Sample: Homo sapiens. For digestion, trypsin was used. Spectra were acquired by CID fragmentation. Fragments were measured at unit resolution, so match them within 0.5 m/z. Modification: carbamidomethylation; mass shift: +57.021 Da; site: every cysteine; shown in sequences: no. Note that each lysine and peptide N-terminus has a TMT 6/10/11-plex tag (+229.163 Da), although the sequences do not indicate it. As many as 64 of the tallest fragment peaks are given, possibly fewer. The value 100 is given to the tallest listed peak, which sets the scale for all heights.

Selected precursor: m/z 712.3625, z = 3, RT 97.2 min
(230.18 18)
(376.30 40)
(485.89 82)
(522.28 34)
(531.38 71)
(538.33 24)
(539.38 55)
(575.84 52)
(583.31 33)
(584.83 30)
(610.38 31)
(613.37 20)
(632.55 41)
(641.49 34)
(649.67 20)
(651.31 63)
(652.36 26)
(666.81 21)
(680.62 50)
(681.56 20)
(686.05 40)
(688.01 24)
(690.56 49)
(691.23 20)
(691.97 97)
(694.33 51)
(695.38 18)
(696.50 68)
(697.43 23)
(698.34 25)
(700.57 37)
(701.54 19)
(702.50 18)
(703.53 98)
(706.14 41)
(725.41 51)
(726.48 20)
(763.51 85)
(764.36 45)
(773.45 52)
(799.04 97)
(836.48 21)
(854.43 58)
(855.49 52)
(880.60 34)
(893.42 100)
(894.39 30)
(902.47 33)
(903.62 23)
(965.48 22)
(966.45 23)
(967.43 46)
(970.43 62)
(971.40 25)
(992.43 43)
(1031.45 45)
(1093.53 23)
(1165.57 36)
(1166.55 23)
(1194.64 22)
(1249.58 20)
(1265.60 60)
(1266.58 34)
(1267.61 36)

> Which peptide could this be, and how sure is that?
FPEDHDPTIEDAYK
Certainty: 99%
Close rivals: -

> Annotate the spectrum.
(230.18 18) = n/a
(376.30 40) = y1
(485.89 82) = b6 2+
(522.28 34) = n/a
(531.38 71) = n/a
(538.33 24) = n/a
(539.38 55) = y2
(575.84 52) = n/a
(583.31 33) = y8 2+
(584.83 30) = b8 2+
(610.38 31) = y3
(613.37 20) = n/a
(632.55 41) = n/a
(641.49 34) = b9 2+
(649.67 20) = n/a
(651.31 63) = n/a
(652.36 26) = n/a
(666.81 21) = n/a
(680.62 50) = n/a
(681.56 20) = n/a
(686.05 40) = n/a
(688.01 24) = n/a
(690.56 49) = n/a
(691.23 20) = n/a
(691.97 97) = n/a
(694.33 51) = n/a
(695.38 18) = n/a
(696.50 68) = n/a
(697.43 23) = n/a
(698.34 25) = n/a
(700.57 37) = n/a
(701.54 19) = n/a
(702.50 18) = n/a
(703.53 98) = n/a
(706.14 41) = b10 2+
(725.41 51) = y4
(726.48 20) = y4 isotope
(763.51 85) = b11 2+
(764.36 45) = n/a
(773.45 52) = n/a
(799.04 97) = b12 2+
(836.48 21) = y5-H2O
(854.43 58) = y5
(855.49 52) = n/a
(880.60 34) = b13 2+
(893.42 100) = n/a
(894.39 30) = n/a
(902.47 33) = n/a
(903.62 23) = n/a
(965.48 22) = n/a
(966.45 23) = n/a
(967.43 46) = y6
(970.43 62) = b6
(971.40 25) = b6 isotope
(992.43 43) = n/a
(1031.45 45) = n/a
(1093.53 23) = n/a
(1165.57 36) = y8
(1166.55 23) = y8 isotope
(1194.64 22) = n/a
(1249.58 20) = n/a
(1265.60 60) = n/a
(1266.58 34) = n/a
(1267.61 36) = n/a

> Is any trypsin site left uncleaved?
No, none.